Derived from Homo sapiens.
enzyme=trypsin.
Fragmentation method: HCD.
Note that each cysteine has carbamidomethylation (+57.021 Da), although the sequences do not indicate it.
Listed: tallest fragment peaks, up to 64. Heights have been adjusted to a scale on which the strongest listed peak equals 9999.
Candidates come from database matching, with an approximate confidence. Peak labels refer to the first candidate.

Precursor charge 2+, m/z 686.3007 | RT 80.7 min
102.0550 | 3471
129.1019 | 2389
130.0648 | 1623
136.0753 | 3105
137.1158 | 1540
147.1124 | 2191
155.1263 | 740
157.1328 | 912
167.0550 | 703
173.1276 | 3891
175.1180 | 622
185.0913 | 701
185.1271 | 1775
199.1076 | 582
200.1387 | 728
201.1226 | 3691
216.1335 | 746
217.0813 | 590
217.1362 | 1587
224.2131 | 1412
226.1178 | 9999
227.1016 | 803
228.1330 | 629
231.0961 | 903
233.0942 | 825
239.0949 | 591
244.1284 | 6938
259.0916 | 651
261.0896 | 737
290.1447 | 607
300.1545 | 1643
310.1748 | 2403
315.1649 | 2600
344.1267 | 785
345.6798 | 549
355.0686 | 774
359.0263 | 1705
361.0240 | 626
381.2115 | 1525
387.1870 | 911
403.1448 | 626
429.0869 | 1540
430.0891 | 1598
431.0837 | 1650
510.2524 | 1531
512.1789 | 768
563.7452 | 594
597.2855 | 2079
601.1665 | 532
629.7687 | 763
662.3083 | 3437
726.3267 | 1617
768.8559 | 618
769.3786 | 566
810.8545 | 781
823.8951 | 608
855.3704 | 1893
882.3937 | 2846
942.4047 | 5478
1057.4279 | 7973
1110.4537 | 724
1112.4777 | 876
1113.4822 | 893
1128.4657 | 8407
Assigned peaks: b2-H2O at 226.1178 | y10 at 1128.4657 | y9 at 1057.4279 | b2 at 244.1284 | y8 at 942.4047 | immonium E at 102.0550 | immonium Y at 136.0753 | b3 at 315.1649 | y2 at 310.1748 | y1-H2O at 129.1019 | y1 at 147.1124 | y5 at 597.2855 | y7 at 855.3704 | int(IA) at 185.1271 | int(IAD) at 300.1545 | y6 at 726.3267 | y4 at 510.2524 | y3 at 381.2115 | int(IA-CO) at 157.1328 | int(IADS) at 387.1870 | int(EE-CO) at 231.0961 | a2 at 216.1335 | y10-H2O at 1110.4537 | int(EE) at 259.0916 | int(ADSE) at 403.1448 | int(SE) at 217.0813
Interpretation: (carb)-SIADSEESEAYK (confidence 0.99)
PTMs: carbamylation on the N-terminus; Formula: C56H86N14O26; Error: +2.2 ppm; Intensity explained: 62%; Protein: Replication termination factor 2 (RTF2, Q9BY42); Residues: 268-279; Species: Homo sapiens; Measured neutral mass: 1370.587 Da